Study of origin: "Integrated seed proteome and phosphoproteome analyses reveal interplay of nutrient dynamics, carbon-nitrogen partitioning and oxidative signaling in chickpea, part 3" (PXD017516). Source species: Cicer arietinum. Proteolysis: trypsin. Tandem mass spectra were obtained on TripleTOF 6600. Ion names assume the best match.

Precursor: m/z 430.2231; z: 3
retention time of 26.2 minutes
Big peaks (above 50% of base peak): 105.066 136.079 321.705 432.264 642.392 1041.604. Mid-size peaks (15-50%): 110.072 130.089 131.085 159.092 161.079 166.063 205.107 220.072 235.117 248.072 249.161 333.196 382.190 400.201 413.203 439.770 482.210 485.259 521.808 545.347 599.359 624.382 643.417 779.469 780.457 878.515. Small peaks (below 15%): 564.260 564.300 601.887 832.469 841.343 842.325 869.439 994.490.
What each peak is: 333.196 [y2 +WK], 432.264 [y3 +V], 545.347 [y4 +L], 642.392 [y5 +P], 321.705 [y5²⁺], 779.469 [y6 +H], 878.515 [y7 +V], 439.770 [y7²⁺], 1041.604 [y8 +Y], 248.072 [b2 +SC(cam)], 130.089 [y1-NH3], 220.072 [a2], 400.201 [int YVH], 110.072 [imm. H], 136.079 [imm. Y], 159.092 [imm. W]
Top hit: SC(cam)YVHPLVWK
ID confidence: 99%
Not ruled out: none close
Elemental formula: C61H89N15O14S; Theoretical neutral mass: 1287.6434 Da; Precursor mass error: +3.1 ppm; Protein match: Protein TSS isoform X1 (LOC101495719, A0A1S3EE79); Organism: Cicer arietinum; Neutral mass: 1287.647 Da; Residues whose order the peaks leave open: S1-C2, W9-K10